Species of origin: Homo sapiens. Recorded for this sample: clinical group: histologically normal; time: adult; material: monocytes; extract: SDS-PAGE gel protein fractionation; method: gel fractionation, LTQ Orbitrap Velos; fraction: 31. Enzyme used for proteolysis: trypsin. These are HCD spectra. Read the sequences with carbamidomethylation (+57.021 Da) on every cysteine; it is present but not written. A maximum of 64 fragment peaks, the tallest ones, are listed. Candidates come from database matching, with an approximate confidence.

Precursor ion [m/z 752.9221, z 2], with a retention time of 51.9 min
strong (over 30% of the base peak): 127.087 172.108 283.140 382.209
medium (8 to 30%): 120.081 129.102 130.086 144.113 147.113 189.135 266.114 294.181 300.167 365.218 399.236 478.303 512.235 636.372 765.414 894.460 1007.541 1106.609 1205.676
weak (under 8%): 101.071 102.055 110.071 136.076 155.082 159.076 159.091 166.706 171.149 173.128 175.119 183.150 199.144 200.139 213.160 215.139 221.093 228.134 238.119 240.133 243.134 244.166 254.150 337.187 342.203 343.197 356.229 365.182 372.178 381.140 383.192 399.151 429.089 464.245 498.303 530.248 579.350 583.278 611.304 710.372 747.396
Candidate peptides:
1) (+43.01)-KQVVLEEGTIAFK	firm
Modifications: carbamylation on the N-terminus | Molecular formula: C68H113N17O21 | Calculated mass: 1503.8297 Da | Explained intensity: 65% | Source protein: Platelet glycoprotein 4 (CD36, P16671) | Location: 40-52 | Measured neutral mass: 1503.830 Da | Order not shown by the fragments: none
Fragment ions:
b2-17	283.140
b1	172.108
b3-17	382.209
y1-18	129.102
y9	1007.541
b2	300.167
y3	365.218
y2	294.181
y1	147.113
a1	144.113
y10	1106.609
Imm-F	120.081
y7	765.414
y8	894.460
y11	1205.676
b3	399.236
y4	478.303
y6	636.372
y1-17	130.086
Imm-E	102.055
internal VV	199.144
internal VV-28	171.149
internal QV-28	200.139
internal LE	243.134
internal LEE	372.178
internal GTIA	343.197
internal TI	215.139
internal VL	213.160
Imm-Q	101.071
y5	579.350
internal GT	159.076
internal QV	228.134
y7-18	747.396
internal VLE	342.203
b4	498.303